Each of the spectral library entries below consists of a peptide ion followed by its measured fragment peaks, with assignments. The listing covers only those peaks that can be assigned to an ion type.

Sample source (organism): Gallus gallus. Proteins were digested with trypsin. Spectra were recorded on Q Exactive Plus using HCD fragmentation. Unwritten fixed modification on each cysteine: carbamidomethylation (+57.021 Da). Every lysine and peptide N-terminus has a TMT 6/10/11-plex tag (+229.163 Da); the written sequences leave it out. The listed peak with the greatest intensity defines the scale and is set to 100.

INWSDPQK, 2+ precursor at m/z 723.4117
```text
101.072 (8) "imm Q"
230.169 (98) "whole tag"
315.259 (16) "a1"
343.253 (22) "b1"
376.275 (65) "y1"
457.295 (15) "b2"
504.337 (8) "y2"
601.386 (100) "y3"
615.384 (7) "a3"
643.369 (6) "b3"
714.886 (8) "parent-NH3²⁺"
730.416 (6) "b4"
803.446 (9) "y5"
845.433 (65) "b5"
989.539 (7) "y6"
1070.542 (4) "b7"
1103.569 (9) "y7"
```
Certainty: firm, 99%

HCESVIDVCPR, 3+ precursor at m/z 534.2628
```text
102.055 (11) "imm E"
110.072 (100) "imm H"
133.043 (12) "imm C(cam)"
175.119 (11) "y1"
230.170 (58) "whole tag"
255.144 (9) "y2-NH3"
264.134 (7) "b2²⁺"
328.654 (16) "b3²⁺"
363.166 (22) "b4-H2O²⁺"
367.229 (19) "b1"
372.172 (13) "b4²⁺"
527.263 (6) "b2"
531.270 (20) "y4"
646.297 (25) "y5"
656.300 (5) "b3"
725.323 (7) "b4-H2O"
743.331 (10) "b4"
759.380 (19) "y6"
```
Certainty: firm, 99%

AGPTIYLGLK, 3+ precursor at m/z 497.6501
```text
136.075 (100) "imm Y"
230.169 (36) "whole tag"
273.212 (3) "a1"
301.206 (8) "b1"
358.228 (8) "b2"
376.274 (58) "y1"
489.357 (24) "y2"
538.315 (18) "b4-H2O"
546.379 (81) "y3"
556.326 (45) "b4"
641.416 (29) "a5"
651.401 (7) "b5-H2O"
659.469 (15) "y4"
669.410 (61) "b5"
804.476 (6) "a6"
805.492 (4) "y5-NH3"
822.520 (6) "y5"
832.472 (21) "b6"
```
Certainty: firm, 99%

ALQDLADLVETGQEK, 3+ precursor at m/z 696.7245
```text
101.071 (3) "imm Q"
186.087 (5) "internal GQ"
201.122 (8) "internal DL-CO"
229.117 (10) "internal DL"
230.169 (21) "whole tag"
269.122 (3) "internal TGQ-H2O"
287.135 (2) "internal TGQ"
300.153 (8) "internal DLA"
301.204 (5) "b1"
308.186 (6) "y3-H2O²⁺"
328.186 (3) "internal DLV"
376.273 (43) "y1"
414.289 (8) "b2"
487.307 (5) "y2-H2O"
505.314 (26) "y2"
542.344 (11) "b3"
616.343 (4) "y3-NH3"
633.374 (17) "y3"
657.374 (69) "b4"
673.369 (3) "y4-NH3"
690.396 (39) "y4"
770.455 (16) "b5"
791.443 (29) "y5"
841.499 (11) "b6"
902.470 (9) "y6-H2O"
920.485 (26) "y6"
956.520 (100) "b7"
1019.552 (10) "y7"
1069.601 (25) "b8"
1140.672 (2) "a9"
1168.662 (5) "b9"
```
Certainty: firm, 99%